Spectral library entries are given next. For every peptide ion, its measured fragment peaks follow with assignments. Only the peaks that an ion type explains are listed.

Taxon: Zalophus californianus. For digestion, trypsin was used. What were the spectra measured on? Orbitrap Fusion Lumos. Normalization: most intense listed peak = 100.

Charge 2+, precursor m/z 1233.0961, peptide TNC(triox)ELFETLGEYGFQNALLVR
peak 175.119 I=24 "y1"
peak 216.098 I=14 "b2"
peak 261.161 I=4 "internal LF"
peak 274.188 I=12 "y2"
peak 277.118 I=5 "internal FE"
peak 367.092 I=12 "b3"
peak 387.272 I=18 "y3"
peak 394.128 I=4 "internal C(triox)EL"
peak 395.088 I=6 "internal NC(triox)E"
peak 468.141 I=18 "a4"
peak 479.109 I=6 "b4-NH3"
peak 496.136 I=78 "b4"
peak 500.356 I=9 "y4"
peak 571.396 I=9 "y5"
peak 581.230 I=6 "a5"
peak 609.221 I=13 "b5"
peak 685.439 I=10 "y6"
peak 813.499 I=9 "y7"
peak 960.562 I=12 "y8"
peak 1017.588 I=47 "y9"
peak 1180.653 I=48 "y10"
peak 1309.689 I=16 "y11"
peak 1348.698 I=4 "y12-H2O"
peak 1349.698 I=5 "y12-NH3"
peak 1366.717 I=100 "y12"
peak 1479.802 I=33 "y13"
peak 1580.848 I=55 "y14"
peak 1691.870 I=7 "y15-H2O"
peak 1709.892 I=59 "y15"
peak 1856.959 I=24 "y16"
peak 1970.060 I=7 "y17"
Estimated confidence: high